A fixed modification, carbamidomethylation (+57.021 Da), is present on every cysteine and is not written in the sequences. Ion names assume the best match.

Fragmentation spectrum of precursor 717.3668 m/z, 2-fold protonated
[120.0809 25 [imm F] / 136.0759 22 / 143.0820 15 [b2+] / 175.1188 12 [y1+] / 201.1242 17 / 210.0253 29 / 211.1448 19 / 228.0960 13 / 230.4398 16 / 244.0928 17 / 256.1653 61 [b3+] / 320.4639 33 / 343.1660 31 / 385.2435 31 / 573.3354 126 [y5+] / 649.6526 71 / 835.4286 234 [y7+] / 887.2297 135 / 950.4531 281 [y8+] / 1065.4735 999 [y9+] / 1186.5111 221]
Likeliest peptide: AALLDDFDEIVGR
Confidence: confident
Other possibilities: nothing close
PTMs: none
Formula: C63H100N16O22
Theoretical neutral mass: 1432.7198 Da
Mass error: -0.5 ppm
Share of listed intensity explained: 73%
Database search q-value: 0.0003
From protein: Eukaryotic translation initiation factor 3 subunit B (BN1205_053270, B9PYW7)
Species: Toxoplasma gondii
Residues the ladder does not order: F7-D8, E9-G12

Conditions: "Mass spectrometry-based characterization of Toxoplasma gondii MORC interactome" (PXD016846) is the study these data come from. Organisms in this study: Toxoplasma gondii RH and Toxoplasma gondii PRU. Conditions of this sample: genotype: HA-Flag-tagged MORC, ku80 knockout; material: parasite cell extract, affinity purified eluate gel band; treatment: anti-FLAG pull-down of MORC. Cleaved with trypsin.